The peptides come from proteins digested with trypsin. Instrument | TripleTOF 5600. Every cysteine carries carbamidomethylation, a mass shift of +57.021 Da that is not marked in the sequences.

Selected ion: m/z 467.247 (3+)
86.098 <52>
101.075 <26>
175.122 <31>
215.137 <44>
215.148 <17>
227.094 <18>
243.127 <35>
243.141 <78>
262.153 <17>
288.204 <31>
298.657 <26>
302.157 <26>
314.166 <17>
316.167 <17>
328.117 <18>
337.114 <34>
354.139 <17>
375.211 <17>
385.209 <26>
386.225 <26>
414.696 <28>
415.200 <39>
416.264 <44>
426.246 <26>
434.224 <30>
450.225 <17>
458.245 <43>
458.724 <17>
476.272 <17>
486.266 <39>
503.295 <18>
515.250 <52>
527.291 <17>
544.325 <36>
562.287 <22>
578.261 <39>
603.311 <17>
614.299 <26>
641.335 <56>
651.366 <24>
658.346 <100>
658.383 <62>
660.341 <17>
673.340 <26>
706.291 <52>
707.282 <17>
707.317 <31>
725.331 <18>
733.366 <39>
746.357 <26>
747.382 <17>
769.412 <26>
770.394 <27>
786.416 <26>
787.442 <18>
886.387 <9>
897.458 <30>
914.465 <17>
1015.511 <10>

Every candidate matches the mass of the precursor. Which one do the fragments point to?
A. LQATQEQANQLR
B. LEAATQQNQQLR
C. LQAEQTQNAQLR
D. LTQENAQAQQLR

Select B (LEAATQQNQQLR). Matches (b and y ions) = 3 for A, 9 for B, 3 for C and 5 for D.

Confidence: confident, 99%
Labelled peaks:
ion	m/z
imm(L/I)	86.098
y1	175.122
a2	215.137
y2	288.204
b3	314.166
b4	385.209
y3	416.264
y4-NH3	527.291
y4	544.325
y5-NH3	641.335
y6	786.416
y7-NH3	897.458
y7	914.465
y8	1015.511